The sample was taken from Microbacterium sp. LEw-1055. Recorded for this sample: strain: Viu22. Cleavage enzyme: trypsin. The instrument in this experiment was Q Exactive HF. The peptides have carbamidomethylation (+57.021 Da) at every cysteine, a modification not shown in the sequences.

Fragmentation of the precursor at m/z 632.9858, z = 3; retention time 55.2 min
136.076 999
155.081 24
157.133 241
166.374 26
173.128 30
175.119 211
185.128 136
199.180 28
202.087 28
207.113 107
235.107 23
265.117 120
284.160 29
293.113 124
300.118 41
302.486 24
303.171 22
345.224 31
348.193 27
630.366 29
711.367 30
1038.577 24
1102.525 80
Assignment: LAYETSLPGYGDREVAR
Confidence in the match: very likely, 90%
Mods: none
Calculated monoisotopic mass: 1895.9377 Da
Share of listed intensity explained: 88%
Bonds covered: 5 of 16
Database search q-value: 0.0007
Observed mass: 1895.936 Da
Order not shown by the fragments: L1-A2, E4-D12, R13-E14, V15-A16
Fragment ions: 136.076 is immonium Y; 157.133 is a2; 175.119 is y1; 185.128 is b2; 293.113 is YE internal; 265.117 is YE-CO internal; 207.113 is AY-CO internal; 1102.525 is y10-NH3; 345.224 is y3; 630.366 is y5; 348.193 is b3; 155.081 is PG internal; 235.107 is AY internal